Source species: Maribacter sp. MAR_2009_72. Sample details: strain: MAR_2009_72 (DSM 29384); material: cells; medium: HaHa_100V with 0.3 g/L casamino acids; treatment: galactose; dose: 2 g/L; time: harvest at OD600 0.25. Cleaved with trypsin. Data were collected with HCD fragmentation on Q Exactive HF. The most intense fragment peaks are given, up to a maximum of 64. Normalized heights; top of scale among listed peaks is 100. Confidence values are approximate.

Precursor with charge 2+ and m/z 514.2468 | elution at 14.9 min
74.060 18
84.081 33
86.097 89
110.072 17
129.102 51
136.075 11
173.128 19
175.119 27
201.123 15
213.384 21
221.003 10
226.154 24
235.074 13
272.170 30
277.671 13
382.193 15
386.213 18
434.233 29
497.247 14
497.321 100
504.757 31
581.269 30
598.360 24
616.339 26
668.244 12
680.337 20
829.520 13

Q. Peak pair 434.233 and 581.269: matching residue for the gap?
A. That is a gap of 147.036, so it matches methionine (M) with oxidation (residue mass 147.035).

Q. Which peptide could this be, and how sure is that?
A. ISM[Oxidation]VM[Oxidation]TGTR
Match confidence: 0.90

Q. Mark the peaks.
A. 74.060 = Imm-T | 86.097 = Imm-L/I | 173.128 = a2 | 175.119 = y1 | 201.123 = b2 | 434.233 = y4 | 581.269 = y5 | 616.339 = y6-CH4SO | 680.337 = y6

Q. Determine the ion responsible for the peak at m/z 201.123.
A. The signal at m/z 201.123 is annotated b2: the first 2 residues (IS), charge 1+.

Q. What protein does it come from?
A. Bifunctional purine biosynthesis protein PurH (purH, A0ABY0TYF6, Maribacter dokdonensis), residues 498 to 506 (shared; other genes: 1).

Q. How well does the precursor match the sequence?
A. The error is -4.6 ppm, given a calculated m/z of 514.2492.

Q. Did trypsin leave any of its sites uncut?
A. Zero.